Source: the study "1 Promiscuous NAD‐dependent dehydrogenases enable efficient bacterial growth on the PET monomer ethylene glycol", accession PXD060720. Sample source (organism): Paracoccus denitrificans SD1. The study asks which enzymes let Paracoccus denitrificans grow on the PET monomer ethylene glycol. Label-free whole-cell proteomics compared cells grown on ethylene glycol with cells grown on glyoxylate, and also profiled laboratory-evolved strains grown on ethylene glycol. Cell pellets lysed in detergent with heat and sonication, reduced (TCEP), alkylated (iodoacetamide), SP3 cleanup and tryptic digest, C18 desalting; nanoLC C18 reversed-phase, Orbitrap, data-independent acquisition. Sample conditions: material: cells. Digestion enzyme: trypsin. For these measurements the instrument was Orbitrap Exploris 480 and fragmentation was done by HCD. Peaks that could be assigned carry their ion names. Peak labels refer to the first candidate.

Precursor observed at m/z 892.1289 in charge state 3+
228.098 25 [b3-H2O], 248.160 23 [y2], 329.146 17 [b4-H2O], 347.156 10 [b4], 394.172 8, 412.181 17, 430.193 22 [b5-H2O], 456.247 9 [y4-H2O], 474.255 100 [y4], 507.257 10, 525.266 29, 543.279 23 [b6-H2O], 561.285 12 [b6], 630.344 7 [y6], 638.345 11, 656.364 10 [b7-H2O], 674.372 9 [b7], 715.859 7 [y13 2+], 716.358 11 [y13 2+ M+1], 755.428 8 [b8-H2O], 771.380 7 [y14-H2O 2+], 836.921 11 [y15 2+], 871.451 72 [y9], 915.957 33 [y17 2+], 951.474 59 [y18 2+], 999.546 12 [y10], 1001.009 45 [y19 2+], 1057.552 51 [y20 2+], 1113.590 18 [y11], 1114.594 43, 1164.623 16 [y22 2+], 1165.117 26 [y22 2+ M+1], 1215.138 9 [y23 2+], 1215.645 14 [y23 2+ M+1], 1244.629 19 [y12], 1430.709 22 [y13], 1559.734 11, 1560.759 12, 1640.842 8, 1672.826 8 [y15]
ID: SSATTLLVASALEWMNKPGSGVPETK - 99%
PTMs: none
Precursor error: -1.3 ppm
Backbone bonds with an ion: 15 of 25
Taxon: Paracoccus denitrificans
Neutral mass: 2673.365 Da
Stretches of unproven order: S1-A3, T5-L6, S10-A11, L12-E13, P18-S20, G21-V22, P23-E24, T25-K26